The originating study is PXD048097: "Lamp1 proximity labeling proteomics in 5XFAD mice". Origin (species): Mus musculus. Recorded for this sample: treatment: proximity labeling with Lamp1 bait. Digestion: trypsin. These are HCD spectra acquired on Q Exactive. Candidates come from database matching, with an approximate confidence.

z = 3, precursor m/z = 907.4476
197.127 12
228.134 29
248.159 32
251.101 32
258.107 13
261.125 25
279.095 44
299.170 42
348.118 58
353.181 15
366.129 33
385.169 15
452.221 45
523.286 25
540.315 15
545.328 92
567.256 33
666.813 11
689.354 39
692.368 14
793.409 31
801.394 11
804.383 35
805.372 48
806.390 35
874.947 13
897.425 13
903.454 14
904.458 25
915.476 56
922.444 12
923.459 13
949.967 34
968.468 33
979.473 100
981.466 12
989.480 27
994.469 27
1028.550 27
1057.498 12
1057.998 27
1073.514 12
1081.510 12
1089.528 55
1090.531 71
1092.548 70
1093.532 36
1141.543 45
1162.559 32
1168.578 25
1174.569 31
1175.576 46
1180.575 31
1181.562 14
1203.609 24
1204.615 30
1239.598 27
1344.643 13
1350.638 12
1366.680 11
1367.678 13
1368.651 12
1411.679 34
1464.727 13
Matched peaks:
* 248.159 = y2 +TK
* 545.328 = y5 +PSI
* 692.368 = y6 +M[+15.9949]
* 793.409 = y7 +T
* 922.444 = y8 +E
* 979.473 = y9 +G
* 1092.548 = y10 +L
* 1239.598 = y11 +M[+15.9949]
* 299.170 = b3 +GLQ
* 994.469 = b9
* 1081.510 = b10 +S
* 1180.575 = b11 +V
* 1368.651 = b13 +TS
* 915.476 = y9-CH4SO
* 1162.559 = b11-H2O
* 1350.638 = b13-H2O
* 1464.727 = b14-NH3
Best candidate: GLQVVEHAC[+57.0215]SVTSLM[+15.9949]LGETM[+15.9949]PSITK - secure
Theoretical neutral mass: 2719.3231 Da; Precursor error: -0.8 ppm; Intensity explained: 32%; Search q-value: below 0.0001; From protein: Methylmalonate-semialdehyde/malonate-semialdehyde dehydrogenase [acylating], mitochondrial (Aldh6a1, Q9EQ20); Residues the ladder does not order: G1-Q3, V4-C9, T12-S13, P21-I23, T24-K25
Probable co-eluting peptide: VQAM[+15.9949]YIWVDGTGEGLR, charge 2, m/z 905.95; its peaks: b2 228.134, y7 689.354, y8 804.383, y9 903.454, y10 1089.528